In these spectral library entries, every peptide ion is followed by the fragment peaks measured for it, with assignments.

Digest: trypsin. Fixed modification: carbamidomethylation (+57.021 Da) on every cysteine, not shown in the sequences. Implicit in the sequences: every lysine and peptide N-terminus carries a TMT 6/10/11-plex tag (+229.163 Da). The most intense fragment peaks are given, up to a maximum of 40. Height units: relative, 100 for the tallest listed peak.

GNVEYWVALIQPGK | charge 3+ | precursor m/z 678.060
110.071	50	?
120.081	18	?
136.075	21	immonium Y
153.077	25	?
159.091	83	immonium W
181.071	48	?
187.086	10	?
199.050	13	?
209.139	12	?
230.169	74	cleaved tag
235.118	14	?
248.180	61	?
265.677	9	y3++
280.139	11	?
365.707	10	?
367.228	13	?
376.274	49	y1
433.296	29	y2
463.305	13	?
466.295	12	?
489.746	13	?
500.301	12	b3
530.348	100	y3
559.287	15	?
576.344	10	?
576.397	14	?
592.347	9	?
629.343	47	b4
639.370	11	?
641.380	24	y4-NH3
658.411	10	y4
691.415	14	?
764.409	9	a5
772.959	10	?
792.406	97	b5
811.152	12	?
887.537	21	?
978.484	31	b6
1148.591	12	b8
1149.592	13	b8 isotope
Confidence: 99%

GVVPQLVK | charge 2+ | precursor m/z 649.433
133.086	6	?
175.156	4	?
187.107	4	?
188.159	6	?
226.118	21	PQ internal
230.170	55	cleaved tag
259.196	5	a1
287.191	36	b1
335.191	3	?
339.202	17	PQL internal
358.264	48	a2
376.275	50	y1
385.276	5	?
386.259	100	b2
418.249	8	?
438.270	7	VPQL internal
457.333	22	a3
475.343	21	y2
485.328	61	b3
588.427	15	y3
598.339	4	?
616.349	7	?
656.414	5	?
657.415	7	?
687.386	8	?
710.438	8	b5
711.441	11	?
717.488	4	?
796.529	5	?
813.538	33	y5
814.541	57	?
816.429	4	?
823.522	4	b6
824.525	8	?
913.609	6	?
923.594	5	?
931.455	10	?
1140.736	6	?
1141.736	10	?
1142.737	10	?
Confidence: 99%